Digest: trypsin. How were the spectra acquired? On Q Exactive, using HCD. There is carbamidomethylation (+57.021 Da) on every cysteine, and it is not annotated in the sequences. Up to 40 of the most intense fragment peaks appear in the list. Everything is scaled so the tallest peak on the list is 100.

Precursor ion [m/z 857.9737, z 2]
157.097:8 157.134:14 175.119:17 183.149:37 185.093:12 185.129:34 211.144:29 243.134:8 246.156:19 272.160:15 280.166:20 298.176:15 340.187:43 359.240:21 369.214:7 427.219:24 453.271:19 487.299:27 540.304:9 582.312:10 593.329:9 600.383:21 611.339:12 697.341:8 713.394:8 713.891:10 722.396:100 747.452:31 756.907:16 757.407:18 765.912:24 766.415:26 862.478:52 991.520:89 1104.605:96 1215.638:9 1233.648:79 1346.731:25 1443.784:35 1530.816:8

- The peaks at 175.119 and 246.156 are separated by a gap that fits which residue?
  Measured gap 71.037 versus residue mass 71.037: a match to alanine (A).

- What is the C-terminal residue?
  That is arginine (R).

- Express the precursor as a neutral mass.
  1713.933 Da, obtained as 2 × (m/z − 1.00728).

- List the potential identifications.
  LASPLELEDFLQLAR (prob. 99%)

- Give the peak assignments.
  157.097: int. SP-CO
157.134: a2
175.119: y1
183.149: int. PL-CO
185.093: int. SP
185.129: b2
211.144: int. PL
243.134: int. LE
246.156: y2
272.160: b3
280.166: int. SPL-H2O
298.176: int. SPL
340.187: int. PLE
359.240: y3
369.214: b4
427.219: int. SPLE
453.271: int. PLEL
487.299: y4
582.312: int. PLELE
593.329: b6-H2O
600.383: y5
611.339: b6
697.341: int. PLELED
713.394: y12-H2O^2
713.891: y12-H2O^2 isotope
722.396: y12^2
747.452: y6
756.907: y13-H2O^2
757.407: y13-H2O^2 isotope
765.912: y13^2
766.415: y13^2 isotope
862.478: y7
991.520: y8
1104.605: y9
1215.638: y10-H2O
1233.648: y10
1346.731: y11
1443.784: y12
1530.816: y13